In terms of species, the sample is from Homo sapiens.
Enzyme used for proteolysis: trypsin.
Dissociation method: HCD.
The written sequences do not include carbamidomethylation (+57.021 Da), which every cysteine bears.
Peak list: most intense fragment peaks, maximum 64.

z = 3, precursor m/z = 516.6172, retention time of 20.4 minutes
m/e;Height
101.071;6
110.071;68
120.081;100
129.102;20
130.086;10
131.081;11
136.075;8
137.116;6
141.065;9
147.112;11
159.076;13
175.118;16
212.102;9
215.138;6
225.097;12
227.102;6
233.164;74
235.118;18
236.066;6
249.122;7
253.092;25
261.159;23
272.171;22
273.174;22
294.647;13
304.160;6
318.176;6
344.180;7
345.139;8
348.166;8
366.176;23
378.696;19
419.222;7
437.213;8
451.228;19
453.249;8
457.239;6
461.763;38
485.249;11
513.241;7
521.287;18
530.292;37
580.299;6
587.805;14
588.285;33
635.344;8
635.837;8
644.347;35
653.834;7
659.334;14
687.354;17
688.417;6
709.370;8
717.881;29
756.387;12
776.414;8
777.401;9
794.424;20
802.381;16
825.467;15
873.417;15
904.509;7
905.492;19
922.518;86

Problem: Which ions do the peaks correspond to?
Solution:
y1 +K: 147.112
y2++ +N: 131.081
y3 +G: 318.176
y4 +T: 419.222
y7 +HRL: 825.467
y8 +P: 922.518
y8++: 461.763
y9++ +H: 530.292
y10++ +D: 587.805
y12++ +FL: 717.881
b2 +LF: 261.159
b11++: 644.347
y1-H2O: 129.102
y1-NH3: 130.086
y8-H2O: 904.509
y8-NH3: 905.492
y8-NH3++: 453.249
y9-H2O++: 521.287
y12-NH3++: 709.370
b11-H2O++: 635.344
b11-NH3++: 635.837
a2: 233.164
int(TG-H2O): 141.065
int(TG): 159.076
int(LT): 215.138
int(DH-CO): 225.097
int(HP): 235.118
int(DH): 253.092
int(LDH): 366.176
int(FLDH): 513.241
H immonium: 110.071
F immonium: 120.081

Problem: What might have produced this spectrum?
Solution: LFLDHPHRLTGNK (almost certain)

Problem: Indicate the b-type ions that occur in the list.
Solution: b2 and b11.

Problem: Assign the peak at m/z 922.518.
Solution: It is y8 at m/z 922.518: the last 8 residues (PHRLTGNK), charge 1+.